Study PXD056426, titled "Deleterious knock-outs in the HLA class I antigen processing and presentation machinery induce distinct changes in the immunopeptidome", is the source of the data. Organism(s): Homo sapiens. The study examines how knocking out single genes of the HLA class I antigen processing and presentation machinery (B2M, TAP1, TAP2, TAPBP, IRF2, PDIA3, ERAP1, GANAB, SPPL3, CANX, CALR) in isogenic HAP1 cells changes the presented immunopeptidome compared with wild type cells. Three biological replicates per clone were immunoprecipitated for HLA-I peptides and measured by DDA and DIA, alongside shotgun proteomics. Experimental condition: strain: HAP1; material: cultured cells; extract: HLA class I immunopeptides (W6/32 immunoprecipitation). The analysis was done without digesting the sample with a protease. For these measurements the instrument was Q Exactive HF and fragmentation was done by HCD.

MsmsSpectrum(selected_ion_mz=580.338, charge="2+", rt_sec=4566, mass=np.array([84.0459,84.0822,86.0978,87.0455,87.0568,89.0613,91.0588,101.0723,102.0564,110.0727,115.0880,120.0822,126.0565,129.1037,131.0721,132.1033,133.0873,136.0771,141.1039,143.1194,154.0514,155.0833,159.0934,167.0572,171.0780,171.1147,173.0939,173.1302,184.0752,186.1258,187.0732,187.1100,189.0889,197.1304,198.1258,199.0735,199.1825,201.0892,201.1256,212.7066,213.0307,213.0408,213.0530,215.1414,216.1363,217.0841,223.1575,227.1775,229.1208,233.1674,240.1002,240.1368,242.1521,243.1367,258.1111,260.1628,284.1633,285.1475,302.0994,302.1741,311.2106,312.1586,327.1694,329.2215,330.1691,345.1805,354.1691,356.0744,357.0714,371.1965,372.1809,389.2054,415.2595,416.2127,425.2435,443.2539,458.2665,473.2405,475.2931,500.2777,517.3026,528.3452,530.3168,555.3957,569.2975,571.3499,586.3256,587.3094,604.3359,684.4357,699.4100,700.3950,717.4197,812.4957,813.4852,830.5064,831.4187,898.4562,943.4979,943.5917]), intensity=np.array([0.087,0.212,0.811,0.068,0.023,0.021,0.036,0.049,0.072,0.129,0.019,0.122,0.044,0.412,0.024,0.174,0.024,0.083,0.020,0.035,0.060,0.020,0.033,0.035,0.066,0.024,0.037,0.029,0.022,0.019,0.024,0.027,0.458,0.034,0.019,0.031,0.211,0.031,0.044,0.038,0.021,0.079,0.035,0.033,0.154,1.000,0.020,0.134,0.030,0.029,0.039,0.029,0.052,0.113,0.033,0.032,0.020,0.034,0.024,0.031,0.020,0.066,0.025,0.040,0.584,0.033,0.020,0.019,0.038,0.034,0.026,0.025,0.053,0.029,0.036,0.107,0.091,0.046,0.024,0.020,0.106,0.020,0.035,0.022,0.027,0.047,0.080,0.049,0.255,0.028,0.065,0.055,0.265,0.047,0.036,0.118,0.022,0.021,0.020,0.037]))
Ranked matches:
  SELLLSKEQL [0.85]
  SELILSKEQL [0.10]
Formula: C51H90N12O18; Monoisotopic mass: 1158.6496 Da; Explained intensity: 73%; Bond coverage: 8 of 9; Residues the ladder does not order: S1-E2
Fragment annotation (top candidate): [(84.05, "Imm-E-H2O"), (84.08, "Imm-K-NH3"), (86.10, "Imm-L/I"), (101.07, "Imm-Q"), (102.06, "Imm-E"), (132.10, "y1"), (173.13, "internal LS-CO"), (189.09, "a2"), (198.13, "internal SK-H2O"), (199.07, "b2-H2O"), (199.18, "internal LL-CO"), (201.13, "internal LS"), (216.14, "internal SK"), (217.08, "b2"), (227.18, "internal LL"), (240.10, "internal EQ-H2O"), (242.15, "y2-H2O"), (243.14, "y2-NH3"), (258.11, "internal EQ"), (260.16, "y2"), (302.17, "a3"), (311.21, "internal LSK-H2O"), (312.16, "b3-H2O"), (327.17, "internal SKE-H2O"), (329.22, "internal LSK"), (330.17, "b3"), (345.18, "internal SKE"), (371.20, "y3-H2O"), (372.18, "y3-NH3"), (389.21, "y3"), (415.26, "a4"), (425.24, "b4-H2O"), (443.25, "b4"), (458.27, "internal LSKE"), (473.24, "internal SKEQ"), (500.28, "y4-NH3"), (517.30, "y4"), (586.33, "y5-H2O"), (587.31, "y5-NH3"), (604.34, "y5"), (699.41, "y6-H2O"), (700.40, "y6-NH3"), (717.42, "y6"), (812.50, "y7-H2O"), (813.49, "y7-NH3"), (830.51, "y7"), (943.59, "y8")]